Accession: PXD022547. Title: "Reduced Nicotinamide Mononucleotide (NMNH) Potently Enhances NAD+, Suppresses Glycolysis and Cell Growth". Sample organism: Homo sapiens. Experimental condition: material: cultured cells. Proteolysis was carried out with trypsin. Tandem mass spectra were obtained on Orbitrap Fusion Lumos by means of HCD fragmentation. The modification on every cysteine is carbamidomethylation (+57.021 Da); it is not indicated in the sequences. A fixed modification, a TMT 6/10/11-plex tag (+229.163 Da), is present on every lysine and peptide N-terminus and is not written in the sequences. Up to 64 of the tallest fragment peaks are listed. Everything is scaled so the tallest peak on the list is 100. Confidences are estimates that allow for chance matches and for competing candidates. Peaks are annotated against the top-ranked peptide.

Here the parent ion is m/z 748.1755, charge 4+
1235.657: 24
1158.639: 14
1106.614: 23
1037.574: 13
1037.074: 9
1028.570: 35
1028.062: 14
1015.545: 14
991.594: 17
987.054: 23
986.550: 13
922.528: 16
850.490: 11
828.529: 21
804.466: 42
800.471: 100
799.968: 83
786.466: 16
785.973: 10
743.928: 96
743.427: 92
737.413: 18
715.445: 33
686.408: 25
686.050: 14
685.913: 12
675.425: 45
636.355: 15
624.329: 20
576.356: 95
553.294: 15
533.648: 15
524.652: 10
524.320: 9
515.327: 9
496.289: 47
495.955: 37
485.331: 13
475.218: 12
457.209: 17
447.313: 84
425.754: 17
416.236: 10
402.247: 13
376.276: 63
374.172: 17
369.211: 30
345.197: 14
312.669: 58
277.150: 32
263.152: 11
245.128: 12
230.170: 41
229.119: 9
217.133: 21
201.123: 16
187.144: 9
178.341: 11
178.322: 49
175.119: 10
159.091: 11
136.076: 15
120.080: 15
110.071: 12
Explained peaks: y1 376.28; y2 447.31; y3 576.36; y4 675.43; y5 804.47; b1 345.20; b2 416.24; b3 553.29; b3²⁺ 277.15; b4 624.33; b4²⁺ 312.67; b5 737.41; b5²⁺ 369.21; b6²⁺ 425.75; b8²⁺ 685.91; b9²⁺ 743.43; b9³⁺ 495.96; b10²⁺ 799.97; b10³⁺ 533.65; b13²⁺ 986.55; b14²⁺ 1037.07; b14-H2O²⁺ 1028.06; b14-NH3²⁺ 1028.57; internal DL-CO 201.12; internal PF-CO 217.13; internal DL 229.12; internal PF 245.13; internal PFE 374.17; internal PFET 475.22; internal YKD 636.36; imm(H) 110.07; imm(F) 120.08; imm(Y) 136.08; intact tag 230.17; b9³⁺+i 496.29; b9²⁺+i 743.93; b10²⁺+i 800.47; b13²⁺+i 987.05; b14²⁺+i 1037.57
Plausible peptides:
#1 DAHALIYKDLPFETLEVEAK (confident, 99%)
Modifications: only the fixed ones
Calculated monoisotopic mass: 2988.6781 Da
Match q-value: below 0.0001
Precursor neutral mass: 2988.673 Da